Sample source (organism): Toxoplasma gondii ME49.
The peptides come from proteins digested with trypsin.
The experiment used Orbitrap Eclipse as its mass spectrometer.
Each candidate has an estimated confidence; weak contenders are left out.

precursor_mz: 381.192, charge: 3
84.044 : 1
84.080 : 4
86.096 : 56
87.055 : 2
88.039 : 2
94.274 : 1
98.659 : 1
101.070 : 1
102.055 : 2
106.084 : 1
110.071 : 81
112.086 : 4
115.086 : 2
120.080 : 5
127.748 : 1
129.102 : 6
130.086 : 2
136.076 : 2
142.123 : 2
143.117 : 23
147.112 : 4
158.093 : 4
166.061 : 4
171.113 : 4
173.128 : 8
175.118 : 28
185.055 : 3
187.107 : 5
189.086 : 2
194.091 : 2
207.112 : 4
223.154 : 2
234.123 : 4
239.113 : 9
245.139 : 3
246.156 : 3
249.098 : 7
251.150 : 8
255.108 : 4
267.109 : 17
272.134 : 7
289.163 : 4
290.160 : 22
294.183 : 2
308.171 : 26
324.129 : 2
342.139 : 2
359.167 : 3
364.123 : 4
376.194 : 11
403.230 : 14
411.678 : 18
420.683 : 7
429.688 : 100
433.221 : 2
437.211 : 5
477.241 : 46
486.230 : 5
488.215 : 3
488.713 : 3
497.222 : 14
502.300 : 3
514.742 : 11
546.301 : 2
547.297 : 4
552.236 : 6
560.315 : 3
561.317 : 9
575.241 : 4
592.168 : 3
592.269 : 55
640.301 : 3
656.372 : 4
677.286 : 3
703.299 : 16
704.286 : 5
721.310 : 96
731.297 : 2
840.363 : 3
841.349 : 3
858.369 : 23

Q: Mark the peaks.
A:
y7^2 429.688
y6 721.310
imm H 110.071
imm L/I 86.096
y5 592.269
y4 477.241
y1 175.118
GIH internal 308.171
y7 858.369
a2 143.117
HE internal 267.109
y6-H2O 703.299
y3 376.194
y9^2 514.742
HE-CO internal 239.113
IH internal 251.150
HE-H2O internal 249.098
y2-NH3 272.134
y7-H2O^2 420.683
y8^2 486.230
y6-NH3 704.286
GIHE internal 437.211
y1-NH3 158.093
y5-NH3 575.241
y2 289.163
b2 171.113
imm R-NH3 112.086
y3-NH3 359.167
y7-H2O 840.363
y7-NH3 841.349
IH-CO internal 223.154
imm E 102.055
imm N 87.055
TS internal 189.086
imm D 88.039
imm E-H2O 84.044

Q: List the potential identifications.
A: LGIHEDTSNR, probability 99%